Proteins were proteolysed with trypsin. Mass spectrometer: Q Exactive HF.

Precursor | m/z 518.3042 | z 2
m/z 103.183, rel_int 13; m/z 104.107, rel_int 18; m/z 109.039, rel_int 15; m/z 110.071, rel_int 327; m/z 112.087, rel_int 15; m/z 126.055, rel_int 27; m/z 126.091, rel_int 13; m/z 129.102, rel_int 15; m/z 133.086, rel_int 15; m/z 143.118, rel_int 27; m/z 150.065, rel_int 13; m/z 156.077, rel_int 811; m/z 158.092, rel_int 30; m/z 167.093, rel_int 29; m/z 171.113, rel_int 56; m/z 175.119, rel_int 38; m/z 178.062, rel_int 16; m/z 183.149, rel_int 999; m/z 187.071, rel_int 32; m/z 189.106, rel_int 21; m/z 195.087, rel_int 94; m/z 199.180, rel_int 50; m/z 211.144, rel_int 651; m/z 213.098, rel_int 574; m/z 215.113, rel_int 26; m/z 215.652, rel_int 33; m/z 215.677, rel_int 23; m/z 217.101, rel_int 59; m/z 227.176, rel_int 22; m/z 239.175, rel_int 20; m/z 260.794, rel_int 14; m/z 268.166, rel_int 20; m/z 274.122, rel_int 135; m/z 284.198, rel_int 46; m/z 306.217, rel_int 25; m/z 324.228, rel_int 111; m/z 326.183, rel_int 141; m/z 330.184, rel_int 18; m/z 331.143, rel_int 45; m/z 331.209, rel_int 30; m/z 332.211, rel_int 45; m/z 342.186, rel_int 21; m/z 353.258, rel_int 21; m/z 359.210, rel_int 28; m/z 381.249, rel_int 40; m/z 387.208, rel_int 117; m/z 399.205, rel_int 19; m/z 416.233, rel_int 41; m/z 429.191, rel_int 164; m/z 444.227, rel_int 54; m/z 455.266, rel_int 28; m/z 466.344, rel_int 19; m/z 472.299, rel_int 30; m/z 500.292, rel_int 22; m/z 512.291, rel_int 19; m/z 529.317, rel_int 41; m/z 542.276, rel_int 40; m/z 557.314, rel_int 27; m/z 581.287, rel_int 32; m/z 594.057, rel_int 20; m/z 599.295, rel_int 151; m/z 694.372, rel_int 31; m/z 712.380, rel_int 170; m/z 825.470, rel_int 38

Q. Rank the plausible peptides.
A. LPILGICLGH
Confidence in the match: 99%

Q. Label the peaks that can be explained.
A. y1 (156.077), y2 (213.098), y3 (326.183), y4 (429.191), y5 (542.276), y6 (599.295), y7 (712.380), y8 (825.470), b2 (211.144), b3 (324.228), y2-H2O (195.087), b3-H2O (306.217), a2 (183.149), internal LG-CO (143.118), internal LG (171.113), internal IC-CO (189.106), internal IL-CO (199.180), internal IC (217.101), internal IL (227.176), internal GIC (274.122), internal ILG (284.198), internal ICL (330.184), internal PILG (381.249), internal LGIC (387.208), imm(H) (110.071)

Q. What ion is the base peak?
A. m/z: 183.149 | Ion: a2 | Description: the first 2 residues (LP), charge 1+, minus CO

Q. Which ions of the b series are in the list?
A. b2 and b3.

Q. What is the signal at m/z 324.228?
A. m/z 324.228 = b3; the first 3 residues (LPI), charge 1+.

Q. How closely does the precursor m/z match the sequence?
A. A theoretical m/z of 518.3046 puts the error at -0.8 ppm.